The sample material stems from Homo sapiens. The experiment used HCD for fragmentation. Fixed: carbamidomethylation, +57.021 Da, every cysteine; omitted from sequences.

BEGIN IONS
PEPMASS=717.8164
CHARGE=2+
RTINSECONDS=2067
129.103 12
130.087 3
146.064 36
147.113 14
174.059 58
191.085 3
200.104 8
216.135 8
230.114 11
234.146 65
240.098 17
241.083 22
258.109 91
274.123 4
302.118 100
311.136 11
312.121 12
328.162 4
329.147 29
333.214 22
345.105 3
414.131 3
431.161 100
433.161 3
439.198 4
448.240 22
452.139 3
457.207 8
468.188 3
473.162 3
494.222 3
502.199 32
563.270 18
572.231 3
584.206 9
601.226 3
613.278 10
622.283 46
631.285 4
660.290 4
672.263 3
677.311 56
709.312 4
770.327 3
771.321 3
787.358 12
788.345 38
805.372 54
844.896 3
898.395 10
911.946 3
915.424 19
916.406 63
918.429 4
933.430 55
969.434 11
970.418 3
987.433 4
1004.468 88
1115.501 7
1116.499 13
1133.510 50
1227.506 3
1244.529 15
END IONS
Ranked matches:
1. (ac)-MQEAQQNDDVSK (confidence 99%)
Formula: C56H91N17O25S
Cleavages seen: 11 of 11
Protein: Serine/threonine-protein phosphatase 4 regulatory subunit 3A (PPP4R3A, Q6IN85)
Position in protein: 401-412
Protein's organism: Homo sapiens
Labelled peaks:
147.113,y1
234.146,y2
333.214,y3
448.240,y4
563.270,y5
677.311,y6
805.372,y7
933.430,y8
1004.468,y9
1133.510,y10
631.285,y11^2+
174.059,b1
302.118,b2
431.161,b3
502.199,b4
129.103,y1-H2O
130.087,y1-NH3
216.135,y2-H2O
660.290,y6-NH3
787.358,y7-H2O
788.345,y7-NH3
915.424,y8-H2O
916.406,y8-NH3
987.433,y9-NH3
494.222,y9-NH3^2+
1115.501,y10-H2O
622.283,y11-H2O^2+
414.131,b3-NH3
146.064,a1
274.123,a2
200.104,internal AQ
230.114,internal QE-CO
240.098,internal QE-H2O
258.109,internal QE
311.136,internal QEA-H2O
328.162,internal AQQ
329.147,internal QEA
345.105,internal NDD
457.207,internal QEAQ
473.162,internal QNDD